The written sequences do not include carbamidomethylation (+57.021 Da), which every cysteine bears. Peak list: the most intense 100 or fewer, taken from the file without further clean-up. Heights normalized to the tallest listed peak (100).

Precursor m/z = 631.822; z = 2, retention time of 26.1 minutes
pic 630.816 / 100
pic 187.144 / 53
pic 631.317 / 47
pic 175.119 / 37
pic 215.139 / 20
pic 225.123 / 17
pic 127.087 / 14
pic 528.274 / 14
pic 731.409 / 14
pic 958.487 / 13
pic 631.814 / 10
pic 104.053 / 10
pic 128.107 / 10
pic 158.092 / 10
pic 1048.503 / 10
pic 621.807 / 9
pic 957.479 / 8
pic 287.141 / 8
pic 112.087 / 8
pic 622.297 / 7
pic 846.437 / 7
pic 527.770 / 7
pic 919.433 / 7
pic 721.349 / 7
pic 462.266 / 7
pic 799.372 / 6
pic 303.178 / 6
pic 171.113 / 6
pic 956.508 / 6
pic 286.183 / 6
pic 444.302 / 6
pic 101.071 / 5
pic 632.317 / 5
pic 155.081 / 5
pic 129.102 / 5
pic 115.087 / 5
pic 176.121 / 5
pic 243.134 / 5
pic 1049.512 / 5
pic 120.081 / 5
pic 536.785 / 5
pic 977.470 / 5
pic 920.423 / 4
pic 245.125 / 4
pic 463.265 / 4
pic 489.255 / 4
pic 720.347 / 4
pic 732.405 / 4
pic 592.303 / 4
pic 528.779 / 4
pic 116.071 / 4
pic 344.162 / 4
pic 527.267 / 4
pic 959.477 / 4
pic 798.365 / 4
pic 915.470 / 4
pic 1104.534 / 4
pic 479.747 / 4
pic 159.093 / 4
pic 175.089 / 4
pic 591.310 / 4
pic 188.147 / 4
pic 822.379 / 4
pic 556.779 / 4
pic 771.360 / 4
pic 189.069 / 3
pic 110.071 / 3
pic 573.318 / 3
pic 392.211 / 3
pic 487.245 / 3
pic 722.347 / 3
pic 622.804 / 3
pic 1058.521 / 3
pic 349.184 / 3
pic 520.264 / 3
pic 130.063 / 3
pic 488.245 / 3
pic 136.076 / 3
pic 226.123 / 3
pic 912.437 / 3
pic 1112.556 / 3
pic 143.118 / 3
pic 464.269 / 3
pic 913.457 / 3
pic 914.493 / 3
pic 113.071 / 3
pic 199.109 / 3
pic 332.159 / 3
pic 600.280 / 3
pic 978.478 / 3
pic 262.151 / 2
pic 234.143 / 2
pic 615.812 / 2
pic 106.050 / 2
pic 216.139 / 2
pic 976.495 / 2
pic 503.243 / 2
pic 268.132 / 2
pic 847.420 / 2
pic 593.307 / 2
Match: [+26.0157]-M[+15.9949]IGVNSVQSASK, 0.30
Peaks accounted for: immonium Q (101.071); immonium M (104.053); y1-H2O (129.102); y2 (234.143); b2 (287.141); b3 (344.162); y4 (392.211); y10-H2O²⁺ (479.747); y5-NH3 (503.243); y5 (520.264); y11-NH3²⁺ (536.785); y10-H2O (958.487); y10-NH3 (959.477); y10 (976.495)

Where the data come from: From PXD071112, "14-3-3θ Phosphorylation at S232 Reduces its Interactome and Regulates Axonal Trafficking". Sample: Mus musculus. Digested with trypsin. Fragment spectra were generated by HCD and measured on LTQ Orbitrap Velos.